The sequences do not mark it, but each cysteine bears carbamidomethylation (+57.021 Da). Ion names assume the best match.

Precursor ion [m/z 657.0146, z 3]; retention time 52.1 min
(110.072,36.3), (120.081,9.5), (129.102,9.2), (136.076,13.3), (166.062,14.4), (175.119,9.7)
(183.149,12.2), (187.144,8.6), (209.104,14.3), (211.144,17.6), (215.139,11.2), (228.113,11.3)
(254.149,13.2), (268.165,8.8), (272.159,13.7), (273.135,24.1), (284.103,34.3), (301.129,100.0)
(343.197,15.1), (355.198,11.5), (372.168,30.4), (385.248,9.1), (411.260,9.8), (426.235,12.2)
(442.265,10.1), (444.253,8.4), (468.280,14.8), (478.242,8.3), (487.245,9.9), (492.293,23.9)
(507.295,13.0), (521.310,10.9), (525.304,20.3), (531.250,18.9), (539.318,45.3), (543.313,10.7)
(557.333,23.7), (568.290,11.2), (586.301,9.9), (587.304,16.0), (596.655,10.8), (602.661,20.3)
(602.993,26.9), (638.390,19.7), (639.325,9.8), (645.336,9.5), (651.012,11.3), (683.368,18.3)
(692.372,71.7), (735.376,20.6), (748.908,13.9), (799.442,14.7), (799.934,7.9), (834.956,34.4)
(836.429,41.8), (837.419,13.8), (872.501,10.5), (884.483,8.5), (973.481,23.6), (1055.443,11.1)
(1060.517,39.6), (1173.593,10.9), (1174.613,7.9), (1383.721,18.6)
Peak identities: 301.129 [b2+], 692.372 [y12++], 836.429 [y7+], 1060.517 [y9+], 110.072 [immonium H], 834.956 [y15++], 372.168 [b3+], 602.993 [y16+++ M+1], 273.135 [a2+], 492.293 [y4+], 973.481 [y8+], 735.376 [y6+], 602.661 [y16+++], 1383.721 [y12+], 683.368 [y12-H2O++], 211.144 [LP internal], 587.304 [y10++], 799.442 [y14++], 209.104 [HA internal], 748.908 [y13++], 136.076 [immonium Y], 183.149 [LP-CO internal], 651.012 [p-H2O+++], 215.139 [TL internal], 568.290 [b5-H2O+], 1173.593 [y10+], 487.245 [y8++], 586.301 [b5+], 411.260 [PLLS internal], 175.119 [y1+], 120.081 [immonium F], 187.144 [TL-CO internal], 478.242 [y8-H2O++]
Best candidate: YHATLPLLSHTQDFLGR (near certain, 99%)
Bonds covered: 12 of 16
Organism: Homo sapiens
Neutral mass: 1968.022 Da
Residues the ladder does not order: P6-L7, Q12-D13, F14-G16

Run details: Sample organism: Homo sapiens. Dissociation method: HCD.